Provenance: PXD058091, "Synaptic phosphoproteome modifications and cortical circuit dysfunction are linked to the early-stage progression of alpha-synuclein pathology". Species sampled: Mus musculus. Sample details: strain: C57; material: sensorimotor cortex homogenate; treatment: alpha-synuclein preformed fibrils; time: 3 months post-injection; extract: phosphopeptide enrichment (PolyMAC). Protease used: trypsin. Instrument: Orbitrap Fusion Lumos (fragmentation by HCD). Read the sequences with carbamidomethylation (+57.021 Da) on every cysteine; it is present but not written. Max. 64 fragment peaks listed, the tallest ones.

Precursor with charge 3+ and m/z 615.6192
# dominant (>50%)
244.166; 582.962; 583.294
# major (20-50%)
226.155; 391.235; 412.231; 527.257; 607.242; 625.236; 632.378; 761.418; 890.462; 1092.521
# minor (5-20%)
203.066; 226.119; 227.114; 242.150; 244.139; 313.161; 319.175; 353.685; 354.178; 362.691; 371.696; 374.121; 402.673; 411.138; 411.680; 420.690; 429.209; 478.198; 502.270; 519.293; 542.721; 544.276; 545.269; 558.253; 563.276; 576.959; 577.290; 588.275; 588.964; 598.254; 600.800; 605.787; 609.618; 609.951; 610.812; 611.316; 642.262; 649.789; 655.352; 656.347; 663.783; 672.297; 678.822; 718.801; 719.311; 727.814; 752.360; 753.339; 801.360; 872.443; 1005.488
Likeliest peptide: SRS(ph)VDKSDEELQFPK
Confidence: fairly high, 95%
Other contenders: nothing close
Precursor mass error: +0.2 ppm
Matched intensity: 79%
Backbone bonds with an ion: 11 of 14
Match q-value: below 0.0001
Source protein: Protein spire homolog 1 (Spire1, Q52KF3)
Residues: 518-532
Taxon: Mus musculus
Stretches of unproven order: S1-R2, V4-D5, P14-K15
Labelled peaks:
| m/z | ion |
|---|---|
| 203.066 | SD internal |
| 226.155 | y2-H2O |
| 227.114 | b2-NH3 |
| 242.150 | LQ internal |
| 244.139 | b2 |
| 244.166 | y2 |
| 313.161 | b3-H3PO4 |
| 371.696 | b7-H3PO4++ |
| 374.121 | DEE internal |
| 391.235 | y3 |
| 411.138 | b3 |
| 411.680 | b7-H2O++ |
| 412.231 | b4-H3PO4 |
| 420.690 | b7++ |
| 429.209 | b8-H3PO4++ |
| 478.198 | b8++ |
| 502.270 | y4-NH3 |
| 519.293 | y4 |
| 527.257 | b5-H3PO4 |
| 542.721 | b9++ |
| 558.253 | b10-H3PO4++ |
| 582.962 | p-H3PO4+++ |
| 583.294 | p-H3PO4+++ isotope |
| 607.242 | b10++ |
| 609.618 | p-H2O+++ |
| 609.951 | p-NH3+++ |
| 610.812 | y10++ |
| 611.316 | y10++ isotope |
| 625.236 | b5 |
| 632.378 | y5 |
| 655.352 | b6-H3PO4 |
| 663.783 | b11++ |
| 678.822 | b12-H3PO4++ |
| 718.801 | b12-H2O++ |
| 727.814 | b12++ |
| 752.360 | b13-H3PO4++ |
| 761.418 | y6 |
| 890.462 | y7 |
| 1005.488 | y8 |
| 1092.521 | y9 |